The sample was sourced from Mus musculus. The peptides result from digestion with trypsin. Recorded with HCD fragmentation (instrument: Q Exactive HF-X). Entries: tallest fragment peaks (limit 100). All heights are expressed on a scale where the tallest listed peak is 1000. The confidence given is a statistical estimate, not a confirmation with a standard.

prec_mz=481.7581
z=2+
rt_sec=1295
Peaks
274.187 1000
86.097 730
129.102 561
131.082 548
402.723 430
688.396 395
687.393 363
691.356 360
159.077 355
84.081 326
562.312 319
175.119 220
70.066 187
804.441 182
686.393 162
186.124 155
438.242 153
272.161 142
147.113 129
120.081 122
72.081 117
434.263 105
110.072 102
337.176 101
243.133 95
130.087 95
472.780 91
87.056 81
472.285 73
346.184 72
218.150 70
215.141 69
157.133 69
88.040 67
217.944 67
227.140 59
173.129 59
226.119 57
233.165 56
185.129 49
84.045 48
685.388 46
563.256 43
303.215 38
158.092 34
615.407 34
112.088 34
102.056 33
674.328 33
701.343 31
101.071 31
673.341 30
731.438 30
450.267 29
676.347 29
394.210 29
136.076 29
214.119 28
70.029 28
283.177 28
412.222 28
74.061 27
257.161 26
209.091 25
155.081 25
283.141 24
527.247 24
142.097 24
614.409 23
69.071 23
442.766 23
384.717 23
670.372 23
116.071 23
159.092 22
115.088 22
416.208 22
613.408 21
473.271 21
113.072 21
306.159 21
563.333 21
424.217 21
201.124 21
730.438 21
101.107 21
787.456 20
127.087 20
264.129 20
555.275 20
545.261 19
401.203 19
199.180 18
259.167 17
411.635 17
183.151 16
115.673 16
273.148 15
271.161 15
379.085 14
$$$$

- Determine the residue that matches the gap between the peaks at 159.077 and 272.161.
  The gap equals 113.084 and corresponds to leucine or isoleucine (L/I), which has a residue mass of 113.084.

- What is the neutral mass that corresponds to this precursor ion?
  Neutral mass: 961.502 Da; formula: (m/z − 1.00728) × 2.

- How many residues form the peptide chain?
  Peptide length = 8 residues.

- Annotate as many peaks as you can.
  147.113 (y1), 303.215 (y2), 562.312 (y4), 691.356 (y5), 346.184 (y5^2), 804.441 (y6), 402.723 (y6^2), 438.242 (y7^2), 159.077 (b2), 272.161 (b3), 401.203 (b4), 129.102 (y1-H2O), 130.087 (y1-NH3), 273.148 (y4-NH3^2), 673.341 (y5-H2O), 674.328 (y5-NH3), 337.176 (y5-H2O^2), 394.210 (y6-NH3^2), 131.082 (a2), 416.208 (internal QMR), 84.045 (E-H2O immonium), 84.081 (K-NH3 immonium), 86.097 (L/I immonium), 101.071 (Q immonium), 101.107 (K immonium), 102.056 (E immonium), 112.088 (R-NH3 immonium)

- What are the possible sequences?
  - SALEQMRK, probability 0.99